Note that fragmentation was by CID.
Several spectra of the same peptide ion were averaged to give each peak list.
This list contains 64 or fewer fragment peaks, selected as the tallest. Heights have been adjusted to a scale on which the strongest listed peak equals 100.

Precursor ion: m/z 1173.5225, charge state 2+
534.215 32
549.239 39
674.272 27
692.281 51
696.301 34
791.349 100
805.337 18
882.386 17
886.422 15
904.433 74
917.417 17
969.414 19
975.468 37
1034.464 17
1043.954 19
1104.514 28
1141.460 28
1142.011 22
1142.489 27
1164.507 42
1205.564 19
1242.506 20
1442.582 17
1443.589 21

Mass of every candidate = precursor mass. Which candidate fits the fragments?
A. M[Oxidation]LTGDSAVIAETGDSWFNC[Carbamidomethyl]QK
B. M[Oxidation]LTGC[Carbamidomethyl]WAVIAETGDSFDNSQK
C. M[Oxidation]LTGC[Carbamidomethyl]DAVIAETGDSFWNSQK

Answer: A, M[Oxidation]LTGDSAVIAETGDSWFNC[Carbamidomethyl]QK. The b and y ion matches total 14 for A, 1 for B and 0 for C.

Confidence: 0.99
Peak identities: [(534.215, "b5"), (549.239, "y4"), (674.272, "b7-H2O"), (692.281, "b7"), (696.301, "y5"), (791.349, "b8"), (882.386, "y6"), (886.422, "b9-H2O"), (904.433, "b9"), (969.414, "y7"), (975.468, "b10"), (1104.514, "b11"), (1141.460, "y9"), (1164.507, "parent-H2O++"), (1205.564, "b12"), (1242.506, "y10"), (1442.582, "y12"), (1443.589, "y12 13C")]